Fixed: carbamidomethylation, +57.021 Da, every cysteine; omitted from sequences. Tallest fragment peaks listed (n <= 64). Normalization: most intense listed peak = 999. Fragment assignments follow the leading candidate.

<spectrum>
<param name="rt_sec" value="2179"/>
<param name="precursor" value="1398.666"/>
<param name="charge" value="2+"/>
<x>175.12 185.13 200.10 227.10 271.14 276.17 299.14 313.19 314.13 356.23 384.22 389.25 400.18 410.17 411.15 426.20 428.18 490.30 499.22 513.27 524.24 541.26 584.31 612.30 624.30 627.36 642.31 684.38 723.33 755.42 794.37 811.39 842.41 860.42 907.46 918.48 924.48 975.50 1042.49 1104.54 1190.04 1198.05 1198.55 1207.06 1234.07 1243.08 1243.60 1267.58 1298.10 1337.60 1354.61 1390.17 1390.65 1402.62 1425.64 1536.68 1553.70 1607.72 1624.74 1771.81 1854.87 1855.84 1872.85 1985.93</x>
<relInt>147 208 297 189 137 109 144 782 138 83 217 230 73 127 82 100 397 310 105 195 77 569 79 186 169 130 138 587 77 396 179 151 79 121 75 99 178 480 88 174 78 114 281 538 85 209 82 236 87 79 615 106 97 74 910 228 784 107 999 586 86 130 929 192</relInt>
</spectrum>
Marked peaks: 175.12 y1, 276.17 y2, 389.25 y3, 490.30 y4, 627.36 y5, 684.38 y6, 755.42 y7, 918.48 y8, 975.50 y9, 1104.54 y10, 1267.58 y11, 1354.61 y12, 1425.64 y13, 1553.70 y14, 1624.74 y15, 1771.81 y16, 1872.85 y17, 1985.93 y18, 1207.06 y22++, 185.13 b2, 313.19 b3, 384.22 b4, 811.39 b8, 924.48 b9, 1536.68 y14-NH3, 1607.72 y15-NH3, 1855.84 y17-NH3, 1198.05 y22-H2O++, 1198.55 y22-NH3++, 1234.07 y23-NH3++, 1298.10 y24-NH3++, 794.37 b8-NH3, 907.46 b9-NH3, 356.23 a4, 200.10 AQ internal, 227.10 PE internal, 271.14 AQA internal, 314.13 PES internal, 426.20 QAPE internal, 428.18 PESN internal, 541.26 PESNI internal, 642.31 PESNIT internal
Proposed sequence: IAQAPESNITFAQASM(+31.99)EGYAGHTLTR
Confidence in the match: 90%
Share of listed intensity explained: 85%
Cleavages seen: 21 of 25
Precursor neutral mass: 2795.317 Da

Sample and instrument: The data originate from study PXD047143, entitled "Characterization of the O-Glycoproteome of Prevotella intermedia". The sample comes from Prevotella intermedia ATCC 25611 = DSM 20706. Sample details: strain: ATCC 25611. Digestion of the proteins employed trypsin. For these measurements the instrument was Orbitrap Fusion Lumos.